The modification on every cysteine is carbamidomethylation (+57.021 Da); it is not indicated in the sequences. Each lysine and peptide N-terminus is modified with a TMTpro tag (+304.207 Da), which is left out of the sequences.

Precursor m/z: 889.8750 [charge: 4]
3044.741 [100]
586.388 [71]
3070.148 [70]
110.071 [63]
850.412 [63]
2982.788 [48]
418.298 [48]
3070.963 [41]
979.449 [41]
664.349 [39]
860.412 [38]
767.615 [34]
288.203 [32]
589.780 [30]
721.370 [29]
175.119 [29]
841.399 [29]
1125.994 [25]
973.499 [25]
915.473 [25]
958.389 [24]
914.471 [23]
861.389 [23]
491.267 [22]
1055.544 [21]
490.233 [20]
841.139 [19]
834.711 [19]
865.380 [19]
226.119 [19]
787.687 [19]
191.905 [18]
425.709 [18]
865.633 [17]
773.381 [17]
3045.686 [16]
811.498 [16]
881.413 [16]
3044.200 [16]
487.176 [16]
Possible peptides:
1. ETEGEEQAQYMHVGS[+79.9663]CQHLSSS[+79.9663]AEELR	40%
2. ETEGEEQAQYMHVGS[+79.9663]CQHLSS[+79.9663]SAEELR	30%
3. ETEGEEQAQY[+79.9663]MHVGSCQHLSSS[+79.9663]AEELR	5%
4. ETEGEEQAQY[+79.9663]MHVGSCQHLSS[+79.9663]SAEELR	5%
Peak labels for the leading candidate:
3044.741 [100] = ?
586.388 [71] = ?
3070.148 [70] = ?
110.071 [63] = immonium H
850.412 [63] = b5
2982.788 [48] = ?
418.298 [48] = ?
3070.963 [41] = ?
979.449 [41] = b6
664.349 [39] = b3
860.412 [38] = y8-98
767.615 [34] = ?
288.203 [32] = y2
589.780 [30] = ?
721.370 [29] = b4
175.119 [29] = y1
841.399 [29] = ?
1125.994 [25] = b17-98^2
973.499 [25] = y9-98
915.473 [25] = ?
958.389 [24] = y8
914.471 [23] = ?
861.389 [23] = ?
491.267 [22] = ?
1055.544 [21] = ?
490.233 [20] = ?
841.139 [19] = ?
834.711 [19] = ?
865.380 [19] = precursor-98^4
226.119 [19] = ?
787.687 [19] = ?
191.905 [18] = ?
425.709 [18] = ?
865.633 [17] = precursor-98^4 13C
773.381 [17] = y7-98
3045.686 [16] = ?
811.498 [16] = ?
881.413 [16] = ?
3044.200 [16] = ?
487.176 [16] = ?

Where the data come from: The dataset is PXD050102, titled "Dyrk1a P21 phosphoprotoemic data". The sample was taken from Mus musculus. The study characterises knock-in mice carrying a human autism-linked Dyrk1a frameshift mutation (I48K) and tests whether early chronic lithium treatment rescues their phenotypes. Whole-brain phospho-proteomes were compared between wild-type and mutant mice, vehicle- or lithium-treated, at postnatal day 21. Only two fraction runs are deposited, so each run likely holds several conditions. Experimental condition: material: whole brain; time: postnatal day 21; extract: phosphopeptide immunoaffinity enrichment. Proteins were subjected to digestion with trypsin. Spectra were acquired by HCD fragmentation; the instrument was Orbitrap Fusion.